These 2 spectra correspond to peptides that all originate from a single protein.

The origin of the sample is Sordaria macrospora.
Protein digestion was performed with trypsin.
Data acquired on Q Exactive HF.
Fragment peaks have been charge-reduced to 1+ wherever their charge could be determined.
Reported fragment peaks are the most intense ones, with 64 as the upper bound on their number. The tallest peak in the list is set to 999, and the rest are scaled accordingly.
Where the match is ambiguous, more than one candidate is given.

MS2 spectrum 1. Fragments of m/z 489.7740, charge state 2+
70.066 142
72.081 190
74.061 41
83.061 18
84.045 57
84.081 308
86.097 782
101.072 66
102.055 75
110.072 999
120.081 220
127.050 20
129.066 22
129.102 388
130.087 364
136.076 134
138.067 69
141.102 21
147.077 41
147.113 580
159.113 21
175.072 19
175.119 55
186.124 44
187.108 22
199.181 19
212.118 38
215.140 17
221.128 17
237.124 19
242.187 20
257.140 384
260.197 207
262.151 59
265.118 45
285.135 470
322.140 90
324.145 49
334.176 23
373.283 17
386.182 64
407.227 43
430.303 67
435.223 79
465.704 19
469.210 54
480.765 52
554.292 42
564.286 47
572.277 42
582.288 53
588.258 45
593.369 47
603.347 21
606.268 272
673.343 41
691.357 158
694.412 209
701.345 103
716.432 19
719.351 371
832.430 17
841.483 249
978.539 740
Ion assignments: y1 +K = 147.113; y2 +I = 260.197; y3 +L = 373.283; y4 +G = 430.303; y5 +Y = 593.369; y6 +T = 694.412; y7 +F = 841.483; b2 +HF = 285.135; b3 +T = 386.182; b5 +YG = 606.268; b6 +L = 719.351; b7 +I = 832.430; y1-H2O = 129.102; y1-NH3 = 130.087; y2-H2O = 242.187; b5-H2O = 588.258; b6-H2O = 701.345; a2 = 257.140; a6 = 691.357; parent-H2O++ = 480.765; parent = 978.539; internal-TY-CO = 237.124; internal-TY = 265.118; internal-TYG = 322.140; internal-YGL = 334.176; internal-TYGL = 435.223; internal-FTYG = 469.210; T immonium = 74.061; K-NH3 immonium = 84.081; L/I immonium = 86.097; H immonium = 110.072; F immonium = 120.081; Y immonium = 136.076
Top candidate: HFTYGLIK
Conf.: almost certain
Not ruled out: none

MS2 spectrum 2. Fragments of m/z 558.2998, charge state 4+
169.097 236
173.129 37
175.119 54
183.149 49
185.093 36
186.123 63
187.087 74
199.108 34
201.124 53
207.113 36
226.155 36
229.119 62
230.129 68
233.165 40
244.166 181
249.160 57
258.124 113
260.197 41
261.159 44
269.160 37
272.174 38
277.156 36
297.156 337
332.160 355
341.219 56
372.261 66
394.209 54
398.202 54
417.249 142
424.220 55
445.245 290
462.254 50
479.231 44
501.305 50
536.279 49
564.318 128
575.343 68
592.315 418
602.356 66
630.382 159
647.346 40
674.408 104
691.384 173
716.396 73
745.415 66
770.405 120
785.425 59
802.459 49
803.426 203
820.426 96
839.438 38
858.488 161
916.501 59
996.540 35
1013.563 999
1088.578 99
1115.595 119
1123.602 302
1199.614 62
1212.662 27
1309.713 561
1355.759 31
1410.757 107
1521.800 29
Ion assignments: y2 +PK = 244.166; y3 +K = 372.261; y4 +E = 501.305; y5 +T = 602.356; y6 +N = 716.396; y7 +S = 803.426; y9 +PL = 1013.563; y11 +AQ = 1212.662; y12 +P = 1309.713; y13 +T = 1410.757; y14++ +E = 770.405; b2 +PA = 169.097; b3 +Y = 332.160; b4 +I = 445.245; b5 +F = 592.315; b6 +V = 691.384; b7 +E = 820.426; y2-H2O = 226.155; y9-NH3 = 996.540; y14-H2O = 1521.800; b11-H2O = 1199.614; a4 = 417.249; a5 = 564.318; parent++ = 1115.595; internal-LS-CO = 173.129; internal-TP = 199.108; internal-LS = 201.124; internal-VE = 229.119; internal-IF-CO = 233.165; internal-YI-CO = 249.160; internal-IF = 261.159; internal-YI = 277.156; internal-PAQ = 297.156; internal-PAQP = 394.209; internal-TPAQ = 398.202
Top candidate: PAYIFVETPAQPLSNTEKPK
Conf.: almost certain
Not ruled out: none

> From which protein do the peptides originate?
sphingolipid C(9)-methyltransferase (SMACR_02133, A0A8S8ZW78).

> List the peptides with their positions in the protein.
PAYIFVETPAQPLSNTEKPK (12-31), HFTYGLIK (178-185).

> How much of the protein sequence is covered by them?
A total of 28 of 525 residues (5%).